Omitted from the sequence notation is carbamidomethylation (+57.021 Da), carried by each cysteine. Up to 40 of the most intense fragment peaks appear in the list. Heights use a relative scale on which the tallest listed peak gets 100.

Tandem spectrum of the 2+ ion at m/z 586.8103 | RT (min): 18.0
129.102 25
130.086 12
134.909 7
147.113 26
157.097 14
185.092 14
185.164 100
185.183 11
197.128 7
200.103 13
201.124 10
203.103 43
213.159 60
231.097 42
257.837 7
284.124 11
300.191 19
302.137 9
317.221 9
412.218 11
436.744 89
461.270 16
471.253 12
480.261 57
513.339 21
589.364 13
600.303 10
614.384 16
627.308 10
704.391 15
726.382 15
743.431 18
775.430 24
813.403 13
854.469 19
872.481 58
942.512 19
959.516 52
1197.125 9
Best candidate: TEAQETPVVAK - 99%
Mods: none
Calculated mass: 1171.6085 Da
Share of listed intensity explained: 32%
Backbone bonds with an ion: 7 of 10
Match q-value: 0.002
Neutral mass: 1171.606 Da
Stretches of unproven order: T1-E2, P7-V8, V9-A10
Marked peaks: 129.10: y1-H2O+; 130.09: y1-NH3+; 147.11: y1+; 201.12: y2-NH3+; 203.10: a2+; 231.10: b2+; 284.12: b3-H2O+; 300.19: y3-NH3+; 302.14: b3+; 317.22: y3+; 513.34: y5+; 614.38: y6+; 743.43: y7+; 854.47: y8-NH3+; 942.51: y9+
Another precursor seems to contribute: VLSPADKTNVK, charge 2, m/z 586.34; its peaks: 213.16: b2+; 461.27: y4+; 589.36: y5+; 704.39: y6+; 775.43: y7+; 872.48: y8+; 959.52: y9+

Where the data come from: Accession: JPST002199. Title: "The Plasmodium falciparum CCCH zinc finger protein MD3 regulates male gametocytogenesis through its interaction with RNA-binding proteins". Sample details: organism: Plasmodium falciparum. Proteolysis: trypsin. Fragmentation: HCD.